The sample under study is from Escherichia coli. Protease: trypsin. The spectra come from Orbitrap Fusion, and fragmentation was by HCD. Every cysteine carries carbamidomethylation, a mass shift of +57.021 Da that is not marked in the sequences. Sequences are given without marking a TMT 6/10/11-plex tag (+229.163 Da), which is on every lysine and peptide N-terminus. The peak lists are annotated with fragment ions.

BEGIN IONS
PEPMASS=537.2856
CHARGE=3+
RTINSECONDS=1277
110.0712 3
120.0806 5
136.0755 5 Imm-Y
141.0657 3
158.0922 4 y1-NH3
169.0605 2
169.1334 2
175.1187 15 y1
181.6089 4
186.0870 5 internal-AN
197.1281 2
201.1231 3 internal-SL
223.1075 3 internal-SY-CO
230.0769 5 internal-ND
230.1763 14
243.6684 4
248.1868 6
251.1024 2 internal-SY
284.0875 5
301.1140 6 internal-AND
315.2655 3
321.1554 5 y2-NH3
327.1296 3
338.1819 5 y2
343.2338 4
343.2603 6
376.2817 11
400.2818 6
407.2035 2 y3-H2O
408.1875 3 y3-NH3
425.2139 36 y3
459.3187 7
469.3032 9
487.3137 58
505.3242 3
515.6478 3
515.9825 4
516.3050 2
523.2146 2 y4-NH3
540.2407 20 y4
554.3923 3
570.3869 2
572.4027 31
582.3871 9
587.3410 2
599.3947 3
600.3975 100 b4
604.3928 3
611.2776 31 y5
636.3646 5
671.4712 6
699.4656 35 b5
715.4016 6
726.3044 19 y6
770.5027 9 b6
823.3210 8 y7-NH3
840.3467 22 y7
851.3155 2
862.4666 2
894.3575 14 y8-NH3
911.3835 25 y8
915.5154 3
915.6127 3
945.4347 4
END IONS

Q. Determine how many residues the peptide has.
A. 13 residues.

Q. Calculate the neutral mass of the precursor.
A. With 1.00728 as the proton mass, (m/z − 1.00728) × 3 = 1608.835 Da.

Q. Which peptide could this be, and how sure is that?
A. IGSLVANDADSYR, very strong

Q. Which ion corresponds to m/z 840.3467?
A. Identity of m/z 840.3467: y7 - the last 7 residues (NDADSYR), charge 1+.